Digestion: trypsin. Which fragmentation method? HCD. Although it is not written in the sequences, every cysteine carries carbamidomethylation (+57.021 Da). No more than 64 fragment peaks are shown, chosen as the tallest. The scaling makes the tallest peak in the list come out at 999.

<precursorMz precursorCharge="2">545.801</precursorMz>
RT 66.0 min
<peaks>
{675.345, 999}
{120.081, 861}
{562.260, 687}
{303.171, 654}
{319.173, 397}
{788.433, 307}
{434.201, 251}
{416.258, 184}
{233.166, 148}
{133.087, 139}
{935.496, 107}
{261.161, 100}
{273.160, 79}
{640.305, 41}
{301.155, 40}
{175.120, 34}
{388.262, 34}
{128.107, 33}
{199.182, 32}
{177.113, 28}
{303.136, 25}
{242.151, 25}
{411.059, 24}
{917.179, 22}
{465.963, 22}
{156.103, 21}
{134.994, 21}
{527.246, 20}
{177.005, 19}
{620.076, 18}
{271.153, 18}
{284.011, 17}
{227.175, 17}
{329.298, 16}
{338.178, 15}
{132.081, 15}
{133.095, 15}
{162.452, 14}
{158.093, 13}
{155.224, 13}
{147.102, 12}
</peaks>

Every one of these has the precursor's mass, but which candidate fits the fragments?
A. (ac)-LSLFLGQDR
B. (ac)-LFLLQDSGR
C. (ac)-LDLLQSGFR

Answer: B, (ac)-LFLLQDSGR. Count the b and y ions that match: 3 for A, 11 for B and 3 for C.

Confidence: 0.99
Assignments:
120.08 immonium F
128.11 a1+
156.10 b1+
158.09 y1-NH3+
175.12 y1+
199.18 LL-CO internal
227.18 LL internal
233.17 FL-CO internal
242.15 LQ internal
261.16 FL internal
303.17 b2+
319.17 y3+
338.18 y6++
388.26 a3+
416.26 b3+
434.20 y4+
562.26 y5+
675.35 y6+
788.43 y7+
935.50 y8+